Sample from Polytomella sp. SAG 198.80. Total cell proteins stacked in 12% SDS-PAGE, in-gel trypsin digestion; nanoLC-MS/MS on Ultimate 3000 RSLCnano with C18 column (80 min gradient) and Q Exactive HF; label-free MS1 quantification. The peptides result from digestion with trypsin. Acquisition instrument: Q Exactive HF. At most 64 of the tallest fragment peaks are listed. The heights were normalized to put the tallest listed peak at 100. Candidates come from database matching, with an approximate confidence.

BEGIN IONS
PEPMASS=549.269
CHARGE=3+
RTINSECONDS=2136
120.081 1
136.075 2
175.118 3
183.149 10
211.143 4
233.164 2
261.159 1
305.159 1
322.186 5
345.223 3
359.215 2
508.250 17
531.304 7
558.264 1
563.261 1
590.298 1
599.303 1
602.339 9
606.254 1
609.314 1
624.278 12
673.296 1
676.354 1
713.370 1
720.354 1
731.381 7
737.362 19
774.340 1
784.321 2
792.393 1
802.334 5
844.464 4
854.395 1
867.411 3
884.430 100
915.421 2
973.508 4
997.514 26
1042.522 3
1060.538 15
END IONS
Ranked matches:
- YDLGHSEIEAWVAR, probability 99%
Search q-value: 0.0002
Protein match: 30S ribosomal protein S8, chloroplastic (PPAR00522_LOCUS7268, A0A7S0YBE7)
Position in protein: 79-92
Neutral mass: 1644.785 Da
Stretches of unproven order: Y1-G4, V12-A13
Fragment ions: 136.075 is Y immonium, 175.118 is y1, 345.223 is y3, 531.304 is y4, 590.298 is y10-H2O(2+), 599.303 is y10(2+), 602.339 is y5, 673.296 is b6, 713.370 is y6-H2O, 731.381 is y6, 774.340 is a7, 784.321 is b7-H2O, 802.334 is b7, 844.464 is y7, 915.421 is b8, 973.508 is y8, 1042.522 is y9-H2O, 1060.538 is y9